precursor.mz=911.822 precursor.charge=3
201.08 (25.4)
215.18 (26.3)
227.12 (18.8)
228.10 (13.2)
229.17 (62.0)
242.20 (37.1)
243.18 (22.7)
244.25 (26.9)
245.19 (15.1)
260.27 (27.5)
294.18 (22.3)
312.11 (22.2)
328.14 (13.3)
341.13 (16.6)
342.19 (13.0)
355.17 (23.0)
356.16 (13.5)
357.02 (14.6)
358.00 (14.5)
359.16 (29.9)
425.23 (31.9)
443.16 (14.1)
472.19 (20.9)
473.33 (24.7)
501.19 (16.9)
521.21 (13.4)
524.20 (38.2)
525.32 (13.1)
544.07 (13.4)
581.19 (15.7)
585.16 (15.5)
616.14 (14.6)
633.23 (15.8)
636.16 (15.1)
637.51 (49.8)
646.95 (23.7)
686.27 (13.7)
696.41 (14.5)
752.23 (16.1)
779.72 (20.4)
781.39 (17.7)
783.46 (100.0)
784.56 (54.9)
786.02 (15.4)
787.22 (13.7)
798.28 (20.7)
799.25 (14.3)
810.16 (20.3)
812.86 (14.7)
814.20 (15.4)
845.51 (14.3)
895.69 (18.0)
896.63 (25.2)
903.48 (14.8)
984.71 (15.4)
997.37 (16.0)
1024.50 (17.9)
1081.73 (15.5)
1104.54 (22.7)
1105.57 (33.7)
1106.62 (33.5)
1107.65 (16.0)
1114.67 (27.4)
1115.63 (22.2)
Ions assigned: 260.27 (y2) | 359.16 (y3) | 783.46 (y7) | 896.63 (y8) | 1114.67 (y10) | 636.16 (y12++) | 781.39 (y14++) | 810.16 (y15++) | 845.51 (y16++) | 1081.73 (y20++) | 229.17 (b2) | 328.14 (b3) | 443.16 (b4) | 686.27 (b6) | 814.20 (b7) | 242.20 (y2-H2O) | 425.23 (b4-H2O) | 201.08 (a2) | 472.19 (y4 or b8++) | 1024.50 (b19++ or y19++) | 784.56 (y7 13C)
Proposed peptide: IDVDENQETAGKYGVMSIPTLLVLK, probability 0.99
Mods: none
Formula: C121H201N29O40S
Calculated mass: 2732.4306 Da
Intensity explained: 42%
Cleavages seen: 15 of 24
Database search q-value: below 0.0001
Protein: Thioredoxin (trxA, P14949)
Taxon: Bacillus subtilis
Neutral mass: 2732.444 Da
Residues the ladder does not order: I1-D2, E8-T9, K12-Y13, G14-V15, M16-S17, P19-L22, L24-K25

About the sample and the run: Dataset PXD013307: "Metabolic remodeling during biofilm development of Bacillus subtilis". organism=Bacillus subtilis subsp. subtilis NCIB 3610 = ATCC 6051 = DSM 10. Sample conditions: strain: NCIB 3610; material: pellicle biofilm cells; time: 28 h. Proteolytic enzyme: trypsin. For these spectra the fragmentation method was HCD. The fragment scans are low resolution (about ±0.5 m/z).